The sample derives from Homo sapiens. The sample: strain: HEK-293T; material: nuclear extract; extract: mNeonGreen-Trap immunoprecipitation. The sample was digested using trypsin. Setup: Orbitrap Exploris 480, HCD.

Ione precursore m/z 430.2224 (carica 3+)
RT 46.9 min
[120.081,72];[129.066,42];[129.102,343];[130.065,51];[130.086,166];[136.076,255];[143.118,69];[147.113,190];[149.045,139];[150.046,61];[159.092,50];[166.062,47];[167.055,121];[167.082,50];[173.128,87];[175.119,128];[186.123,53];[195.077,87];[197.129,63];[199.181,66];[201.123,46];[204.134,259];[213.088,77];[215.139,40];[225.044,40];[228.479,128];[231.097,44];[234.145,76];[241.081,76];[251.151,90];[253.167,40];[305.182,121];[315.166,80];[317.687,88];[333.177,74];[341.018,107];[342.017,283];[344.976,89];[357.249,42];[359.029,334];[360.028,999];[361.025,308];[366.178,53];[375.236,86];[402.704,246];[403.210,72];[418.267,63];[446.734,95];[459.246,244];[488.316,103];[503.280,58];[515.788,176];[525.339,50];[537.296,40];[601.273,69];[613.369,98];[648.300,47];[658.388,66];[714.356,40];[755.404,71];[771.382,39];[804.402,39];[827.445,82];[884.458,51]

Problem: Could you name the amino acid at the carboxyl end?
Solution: That is lysine (K).

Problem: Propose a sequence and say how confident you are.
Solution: EELIRWEEGK [near certain]

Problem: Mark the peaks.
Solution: 129.10 (y1-H2O+); 130.09 (y1-NH3+); 147.11 (y1+); 159.09 (immonium W); 186.12 (y2-H2O+); 204.13 (y2+); 231.10 (a2+); 241.08 (b2-H2O+); 315.17 (y3-H2O+); 333.18 (y3+); 402.70 (y6++); 459.25 (y7++); 515.79 (y8++); 601.27 (internal RWEE); 648.30 (y5+); 804.40 (y6+); 827.45 (b6+)

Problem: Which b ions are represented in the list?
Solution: b6.